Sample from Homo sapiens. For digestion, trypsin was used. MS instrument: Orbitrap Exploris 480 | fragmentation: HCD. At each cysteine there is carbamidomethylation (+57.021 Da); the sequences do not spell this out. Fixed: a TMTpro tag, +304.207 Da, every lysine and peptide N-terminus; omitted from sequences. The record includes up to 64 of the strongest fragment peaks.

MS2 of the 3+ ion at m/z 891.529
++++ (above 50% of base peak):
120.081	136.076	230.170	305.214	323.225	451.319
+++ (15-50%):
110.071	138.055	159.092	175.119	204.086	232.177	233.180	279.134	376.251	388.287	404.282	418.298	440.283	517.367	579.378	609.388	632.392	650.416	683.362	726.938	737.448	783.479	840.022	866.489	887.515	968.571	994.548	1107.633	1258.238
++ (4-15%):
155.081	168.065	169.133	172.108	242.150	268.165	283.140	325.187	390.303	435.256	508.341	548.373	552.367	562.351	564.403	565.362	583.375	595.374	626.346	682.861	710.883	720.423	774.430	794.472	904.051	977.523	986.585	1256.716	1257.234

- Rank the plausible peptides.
  VLDTKWTLLQEQGTK
Assignment confidence: 0.99

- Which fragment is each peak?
  159.09 → imm W
305.21 → tag ion
404.28 → b1
451.32 → y1
517.37 → b2
552.37 → y2
583.38 → b5(2+)
609.39 → y3
632.39 → b3
720.42 → y4-NH3
726.94 → b7(2+)
737.45 → y4
783.48 → b8(2+)
840.02 → b9(2+)
866.49 → y5
904.05 → b10(2+)
968.57 → b11(2+)
977.52 → y6-NH3
994.55 → y6
1107.63 → y7

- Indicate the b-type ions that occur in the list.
  b1, b2, b3, b5, b7, b8, b9, b10 and b11.